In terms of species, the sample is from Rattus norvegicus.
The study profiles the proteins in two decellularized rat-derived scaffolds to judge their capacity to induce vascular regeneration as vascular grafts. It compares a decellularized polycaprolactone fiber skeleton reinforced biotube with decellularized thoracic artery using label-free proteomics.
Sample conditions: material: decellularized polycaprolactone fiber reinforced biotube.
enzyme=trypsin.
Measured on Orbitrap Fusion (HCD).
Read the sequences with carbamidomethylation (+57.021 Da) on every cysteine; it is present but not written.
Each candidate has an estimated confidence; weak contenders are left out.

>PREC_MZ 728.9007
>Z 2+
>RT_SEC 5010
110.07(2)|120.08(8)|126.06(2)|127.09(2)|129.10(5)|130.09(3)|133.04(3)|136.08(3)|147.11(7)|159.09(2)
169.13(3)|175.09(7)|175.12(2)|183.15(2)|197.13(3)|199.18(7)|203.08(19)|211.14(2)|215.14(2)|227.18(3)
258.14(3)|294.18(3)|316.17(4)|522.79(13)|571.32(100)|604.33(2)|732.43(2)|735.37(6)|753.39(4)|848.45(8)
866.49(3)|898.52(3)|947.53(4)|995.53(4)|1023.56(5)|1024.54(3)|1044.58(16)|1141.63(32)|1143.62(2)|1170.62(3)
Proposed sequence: MAIPPVIMNTLEK, confident, 99%
Modified residues: none; Molecular formula: C65H113N15O18S2; Calculated mass: 1455.7829 Da; Bonds covered: 8 of 12; From protein: Sideroflexin-3 (Sfxn3, Q9JHY2); Position in protein: 240-252; Order not shown by the fragments: M1-A2, N9-E12
Labelled peaks:
571.32: y10²⁺
1141.63: y10
203.08: b2
1044.58: y9
522.79: y9²⁺
848.45: y7
147.11: y1
175.09: a2
735.37: y6
129.10: y1-H2O
316.17: b3
947.53: y8
258.14: y2-H2O
197.13: internal PV
130.09: y1-NH3
294.18: internal PPV
169.13: internal PV-CO
183.15: internal IP-CO
211.14: internal IP
604.33: y5
215.14: internal TL